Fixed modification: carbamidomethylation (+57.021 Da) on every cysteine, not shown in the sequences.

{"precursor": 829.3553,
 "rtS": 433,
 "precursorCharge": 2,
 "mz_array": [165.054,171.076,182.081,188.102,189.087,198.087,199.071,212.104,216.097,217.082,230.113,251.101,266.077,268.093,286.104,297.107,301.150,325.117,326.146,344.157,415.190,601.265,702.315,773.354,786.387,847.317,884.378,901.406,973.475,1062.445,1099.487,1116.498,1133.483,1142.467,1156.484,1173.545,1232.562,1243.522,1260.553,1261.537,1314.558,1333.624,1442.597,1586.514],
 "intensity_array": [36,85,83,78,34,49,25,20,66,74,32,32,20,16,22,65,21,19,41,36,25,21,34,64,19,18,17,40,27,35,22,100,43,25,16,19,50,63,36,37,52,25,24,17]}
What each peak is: 182.081 is y1, 297.107 is y2, 1142.467 is y10, 1243.522 is y11, 1314.558 is y12, 1442.597 is y13, 216.097 is b2, 344.157 is b3, 415.190 is b4, 786.387 is b7, 1116.498 is b10, 1173.545 is b11, 1260.553 is b12, 198.087 is b2-H2O, 199.071 is b2-NH3, 326.146 is b3-H2O, 1099.487 is b10-NH3, 1156.484 is b11-NH3, 188.102 is a2, 1232.562 is a12, 171.076 is ST-H2O internal, 189.087 is ST internal, 212.104 is TQ-H2O internal, 217.082 is TD internal, 230.113 is TQ internal, 301.150 is TQA internal
Best hit: NTQATNRNTDGSTDY
Confidence: confident, 99%
Modified residues: none
Error: -0.9 ppm
Intensity explained: 69%
Backbone bonds with an ion: 10 of 14
From protein: Lysozyme C (LYZ, P00698)
Protein positions: 57-71
Measured neutral mass: 1656.696 Da
Order not shown by the fragments: N1-T2, N6-R7, N8-D10

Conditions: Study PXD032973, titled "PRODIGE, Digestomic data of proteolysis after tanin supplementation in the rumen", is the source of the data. Sample organism: Medicago x varia. The peptides were not produced by a protease digestion step.